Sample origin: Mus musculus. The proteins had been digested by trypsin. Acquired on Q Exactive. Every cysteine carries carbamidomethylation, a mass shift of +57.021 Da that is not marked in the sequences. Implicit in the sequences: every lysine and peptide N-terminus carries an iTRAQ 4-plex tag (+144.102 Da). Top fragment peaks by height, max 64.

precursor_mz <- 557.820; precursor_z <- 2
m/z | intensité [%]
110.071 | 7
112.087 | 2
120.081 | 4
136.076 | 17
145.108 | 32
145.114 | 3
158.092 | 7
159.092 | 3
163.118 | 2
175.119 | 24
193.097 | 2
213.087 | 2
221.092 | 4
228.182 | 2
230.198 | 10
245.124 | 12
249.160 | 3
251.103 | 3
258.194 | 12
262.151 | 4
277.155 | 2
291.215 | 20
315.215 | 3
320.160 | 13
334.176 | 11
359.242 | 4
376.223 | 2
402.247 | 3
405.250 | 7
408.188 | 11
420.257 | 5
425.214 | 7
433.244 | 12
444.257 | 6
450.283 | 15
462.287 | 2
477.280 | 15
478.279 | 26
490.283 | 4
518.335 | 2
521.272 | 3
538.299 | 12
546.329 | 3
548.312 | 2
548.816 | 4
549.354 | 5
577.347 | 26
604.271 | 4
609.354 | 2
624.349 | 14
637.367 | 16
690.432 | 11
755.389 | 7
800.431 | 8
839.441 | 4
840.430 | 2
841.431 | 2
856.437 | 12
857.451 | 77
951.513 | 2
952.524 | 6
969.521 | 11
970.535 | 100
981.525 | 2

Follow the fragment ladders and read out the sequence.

Precursor (2+) at m/z 557.820: neutral mass 1113.625 Da.

y ions: C-terminus first, starting mass water plus a proton (19.018):
y1 175.119: +156.101 = R
y2 262.151: +87.032 = S
y3 425.214: +163.063 = Y
y4 538.299: +113.085 = L/I
y5 637.367: +99.068 = V
y6 800.431: +163.064 = Y
y7 857.451: +57.020 = G
MH+ exceeds the last y ion by 257.18, corresponding to L/I with the terminal +144.10

b series, N-terminal end first, starting from the mass of a proton (1.007):
b1 258.194: +257.187 = L/I with the terminal +144.10
b2 315.215: +57.021 = G
b3 478.279: +163.064 = Y
b4 577.347: +99.068 = V
b5 690.432: +113.085 = L/I
Last b ion to MH+ minus water: 406.19 = a stretch that the mass alone does not identify

We match the spectrum to LGYVIYSR, calculated mass 1113.630 Da. The steps do not tell L from I, so the letters chosen there are not shown by the ladders.

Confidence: secure
Identified fragments: 857.451 is y7; 145.108 is tag ion; 577.347 is b4; 478.279 is b3; 175.119 is y1; 136.076 is imm. Y; 637.367 is y5; 450.283 is a3; 320.160 is GYV internal; 538.299 is y4; 245.124 is y2-NH3; 433.244 is GYVI internal; 258.194 is b1; 408.188 is y3-NH3; 690.432 is b5; 230.198 is a1; 800.431 is y6; 425.214 is y3; 158.092 is y1-NH3; 549.354 is a4; 262.151 is y2; 221.092 is GY internal; 839.441 is y7-H2O; 548.816 is precursor-H2O 2+; 521.272 is y4-NH3; 315.215 is b2; 251.103 is YS internal; 249.160 is IY-CO internal; 112.087 is imm. R-NH3; 277.155 is IY internal; 841.431 is y7-NH3 iso1; 840.430 is y7-NH3; 376.223 is YVI internal; 193.097 is GY-CO internal